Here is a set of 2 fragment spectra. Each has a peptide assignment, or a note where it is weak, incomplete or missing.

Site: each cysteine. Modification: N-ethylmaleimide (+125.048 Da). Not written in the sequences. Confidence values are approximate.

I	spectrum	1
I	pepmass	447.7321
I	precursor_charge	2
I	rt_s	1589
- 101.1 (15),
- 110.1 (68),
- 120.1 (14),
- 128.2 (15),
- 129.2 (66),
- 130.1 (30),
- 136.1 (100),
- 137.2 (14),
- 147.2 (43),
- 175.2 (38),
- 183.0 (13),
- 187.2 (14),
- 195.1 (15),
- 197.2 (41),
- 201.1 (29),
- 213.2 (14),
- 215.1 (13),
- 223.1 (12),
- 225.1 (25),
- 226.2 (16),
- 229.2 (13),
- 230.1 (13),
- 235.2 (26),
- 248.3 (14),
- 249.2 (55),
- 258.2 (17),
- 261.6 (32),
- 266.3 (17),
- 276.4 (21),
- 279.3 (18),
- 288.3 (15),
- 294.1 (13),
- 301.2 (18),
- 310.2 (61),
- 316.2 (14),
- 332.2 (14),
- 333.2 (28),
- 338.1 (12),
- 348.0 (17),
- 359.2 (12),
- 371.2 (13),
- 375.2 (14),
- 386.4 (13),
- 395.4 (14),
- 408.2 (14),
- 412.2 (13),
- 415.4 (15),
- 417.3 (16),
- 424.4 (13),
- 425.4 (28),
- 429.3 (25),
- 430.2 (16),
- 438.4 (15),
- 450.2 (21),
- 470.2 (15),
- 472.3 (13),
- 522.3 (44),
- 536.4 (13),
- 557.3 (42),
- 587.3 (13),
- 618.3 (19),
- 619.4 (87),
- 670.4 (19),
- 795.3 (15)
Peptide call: QELVDYK (50%)
Assigned peaks: 147.2 y1, 310.2 y2, 425.4 y3, 258.2 b2, 371.2 b3, 470.2 b4, 129.2 y1-H2O, 408.2 y3-NH3, 101.1 a1, 136.1 immonium Y

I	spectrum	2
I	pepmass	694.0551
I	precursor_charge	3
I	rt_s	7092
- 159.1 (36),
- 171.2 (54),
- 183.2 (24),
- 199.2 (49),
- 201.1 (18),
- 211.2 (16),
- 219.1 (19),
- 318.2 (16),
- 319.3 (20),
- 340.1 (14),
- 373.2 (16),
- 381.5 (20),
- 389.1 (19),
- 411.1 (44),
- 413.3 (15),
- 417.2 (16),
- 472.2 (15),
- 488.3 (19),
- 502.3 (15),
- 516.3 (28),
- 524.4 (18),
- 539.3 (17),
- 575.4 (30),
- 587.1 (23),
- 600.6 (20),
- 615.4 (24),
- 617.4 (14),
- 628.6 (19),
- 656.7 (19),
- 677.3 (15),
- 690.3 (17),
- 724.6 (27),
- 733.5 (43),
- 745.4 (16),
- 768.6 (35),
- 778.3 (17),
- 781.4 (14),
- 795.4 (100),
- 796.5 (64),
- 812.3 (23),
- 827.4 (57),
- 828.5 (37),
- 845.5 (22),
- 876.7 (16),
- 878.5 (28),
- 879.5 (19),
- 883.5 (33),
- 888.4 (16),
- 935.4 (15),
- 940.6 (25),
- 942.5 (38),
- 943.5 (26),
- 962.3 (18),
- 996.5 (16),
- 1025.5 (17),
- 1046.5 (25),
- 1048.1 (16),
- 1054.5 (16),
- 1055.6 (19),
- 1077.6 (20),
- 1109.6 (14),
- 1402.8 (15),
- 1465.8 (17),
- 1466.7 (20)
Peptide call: VVIGFVPLAEIM(+15.99)GYSTVLR (50%) or VVLGFVPLAEIM(+15.99)GYSTVLR (50%)
I/L variants: identical fragment masses.
Assigned peaks (best match): 488.3 y4, 575.4 y5, 795.4 y7, 942.5 y8, 1055.6 y9, 628.6 y11²⁺, 1465.8 y13, 733.5 y13²⁺, 199.2 b2, 516.3 b5, 615.4 b6, 1025.5 b10, 724.6 y13-H2O²⁺, 171.2 a2, 796.5 y7 iso1, 943.5 y8 iso1

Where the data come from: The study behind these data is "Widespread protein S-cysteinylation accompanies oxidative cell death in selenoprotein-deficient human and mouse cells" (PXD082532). Species in the dataset: Homo sapiens and Mus musculus. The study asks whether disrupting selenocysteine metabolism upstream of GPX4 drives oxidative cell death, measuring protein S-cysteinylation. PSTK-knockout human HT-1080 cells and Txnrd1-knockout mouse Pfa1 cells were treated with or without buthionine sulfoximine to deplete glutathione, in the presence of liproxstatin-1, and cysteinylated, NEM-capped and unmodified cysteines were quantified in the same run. In situ TCA precipitation, lysis with NEM thiol blocking, acetone re-precipitation, in-gel trypsin digestion; C18 nanoLC 130-min gradient, Orbitrap Fusion Lumos with FAIMS (-40/-55/-70 V), DDA with HCD and ion-trap MS2. The sample: extract: in-gel tryptic digest. Peptides were generated by digestion with trypsin. The instrument in this experiment was Orbitrap Fusion Lumos; ions were fragmented by HCD. Expect fragment mass errors of up to 0.5 m/z.